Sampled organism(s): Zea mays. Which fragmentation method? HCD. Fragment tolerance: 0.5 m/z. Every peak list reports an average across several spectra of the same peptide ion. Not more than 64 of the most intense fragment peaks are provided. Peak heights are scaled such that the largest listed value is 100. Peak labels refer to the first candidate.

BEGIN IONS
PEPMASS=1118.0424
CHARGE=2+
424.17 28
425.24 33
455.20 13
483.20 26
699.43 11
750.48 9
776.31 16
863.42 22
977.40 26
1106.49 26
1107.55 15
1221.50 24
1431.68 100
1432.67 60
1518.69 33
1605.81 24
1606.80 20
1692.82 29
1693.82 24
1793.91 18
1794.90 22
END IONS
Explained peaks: b4-H2O+ (424.17); b4-NH3+ (425.24); y4-H2O+ (483.20); b7-H2O+ (699.43); y6+ (776.31); y7+ (863.42); y8+ (977.40); y9+ (1106.49); y9+ 13C (1107.55); y10+ (1221.50); y12+ (1431.68); y12+ 13C (1432.67); y13+ (1518.69); y14+ (1605.81); b15+ (1606.80); y15+ (1692.82); y15+ 13C (1693.82); y16+ (1793.91); y16+ 13C (1794.90)
Suggested sequence: QTVLTSSSPLDENSFQQPEK
Confidence in the match: 99%
Intensity explained: 96%
Bond coverage: 11 of 19
Order taken from the database: Q1-L4, P9-L10, Q16-K20